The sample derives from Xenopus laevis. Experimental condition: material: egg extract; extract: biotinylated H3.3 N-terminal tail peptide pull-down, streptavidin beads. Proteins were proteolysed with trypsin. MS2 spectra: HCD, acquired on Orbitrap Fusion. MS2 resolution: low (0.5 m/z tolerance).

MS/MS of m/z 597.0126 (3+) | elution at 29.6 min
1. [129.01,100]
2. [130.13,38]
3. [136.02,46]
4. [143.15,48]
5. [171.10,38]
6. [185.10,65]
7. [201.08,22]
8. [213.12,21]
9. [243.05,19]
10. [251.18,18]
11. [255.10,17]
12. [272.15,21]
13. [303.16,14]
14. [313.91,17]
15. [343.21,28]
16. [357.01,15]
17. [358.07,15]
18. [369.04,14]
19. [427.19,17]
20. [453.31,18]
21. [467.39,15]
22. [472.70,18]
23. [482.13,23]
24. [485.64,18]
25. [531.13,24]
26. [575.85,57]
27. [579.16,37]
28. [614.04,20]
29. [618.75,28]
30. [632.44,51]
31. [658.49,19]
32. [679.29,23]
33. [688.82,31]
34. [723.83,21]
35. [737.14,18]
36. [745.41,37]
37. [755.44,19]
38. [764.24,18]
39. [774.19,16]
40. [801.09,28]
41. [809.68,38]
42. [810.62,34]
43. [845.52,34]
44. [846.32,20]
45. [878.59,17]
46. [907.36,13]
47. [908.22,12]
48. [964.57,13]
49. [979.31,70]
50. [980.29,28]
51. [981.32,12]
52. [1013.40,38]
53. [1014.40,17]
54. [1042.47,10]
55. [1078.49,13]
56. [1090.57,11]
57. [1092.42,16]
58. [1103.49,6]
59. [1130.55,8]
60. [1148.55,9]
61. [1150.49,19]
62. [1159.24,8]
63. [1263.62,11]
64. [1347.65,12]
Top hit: VAELILHGQEVEKPVK - 99%
Mods: none
Elemental formula: C81H137N21O24
Share of listed intensity explained: 41%
Cleavages seen: 9 of 15
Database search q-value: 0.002
Protein match: protein NOXP20 isoform X1 (fam114a1.L, A0A1L8HTP8)
Residues the ladder does not order: G8-E10, V11-K13, P14-K16
Marked peaks: 129.01 -> y1-H2O, 143.15 -> a2, 171.10 -> b2, 272.15 -> a3, 343.21 -> y3, 453.31 -> y4-H2O, 575.85 -> y10++, 632.44 -> y11++, 688.82 -> y12++, 723.83 -> b13++, 745.41 -> y13++, 801.09 -> y14-H2O++, 809.68 -> y14++, 845.52 -> y15++, 1013.40 -> y9, 1014.40 -> y9 isotope, 1090.57 -> b10, 1150.49 -> y10, 1263.62 -> y11